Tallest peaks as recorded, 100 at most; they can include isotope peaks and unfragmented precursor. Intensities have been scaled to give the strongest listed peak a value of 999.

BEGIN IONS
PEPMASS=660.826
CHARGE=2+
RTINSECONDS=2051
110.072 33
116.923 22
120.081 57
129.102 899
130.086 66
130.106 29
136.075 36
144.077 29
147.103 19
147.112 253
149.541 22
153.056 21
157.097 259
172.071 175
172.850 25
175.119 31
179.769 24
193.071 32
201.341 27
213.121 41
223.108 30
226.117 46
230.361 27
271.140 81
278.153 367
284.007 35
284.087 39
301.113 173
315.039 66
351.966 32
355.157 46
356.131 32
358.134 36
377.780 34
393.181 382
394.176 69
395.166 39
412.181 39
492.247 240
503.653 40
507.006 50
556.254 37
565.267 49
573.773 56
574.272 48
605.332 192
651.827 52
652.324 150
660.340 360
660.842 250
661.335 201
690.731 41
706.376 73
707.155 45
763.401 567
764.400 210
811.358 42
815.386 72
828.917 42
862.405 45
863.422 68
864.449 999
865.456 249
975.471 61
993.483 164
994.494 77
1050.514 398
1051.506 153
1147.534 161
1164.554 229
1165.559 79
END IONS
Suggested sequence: GVNGETGTLVDMK, 0.99
Elemental formula: C54H93N15O21S
Share of listed intensity explained: 71%
Protein's organism: Homo sapiens
Observed mass: 1319.637 Da
Order not shown by the fragments: G1-V2
Annotated peaks: {"147.112": "y(1)", "278.153": "y(2)", "393.181": "y(3)", "492.247": "y(4)", "605.332": "y(5)", "706.376": "y(6)", "763.401": "y(7)", "864.449": "y(8)", "993.483": "y(9)", "1050.514": "y(10)", "1164.554": "y(11)", "157.097": "b(2)", "271.140": "b(3)", "130.086": "y(1)-NH3", "1147.534": "y(11)-NH3", "573.773": "y(11)-H2O++", "129.102": "a(2)", "651.827": "parent-H2O++", "144.077": "int NG-CO", "172.071": "int NG", "301.113": "int NGE", "130.106": "a(2) M+1", "574.272": "y(11)-H2O++ M+1", "764.400": "y(7) M+1", "865.456": "y(8) M+1", "994.494": "y(9) M+1", "1165.559": "y(11) M+1"}

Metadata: The sample comes from Homo sapiens. The fragmentation method was HCD.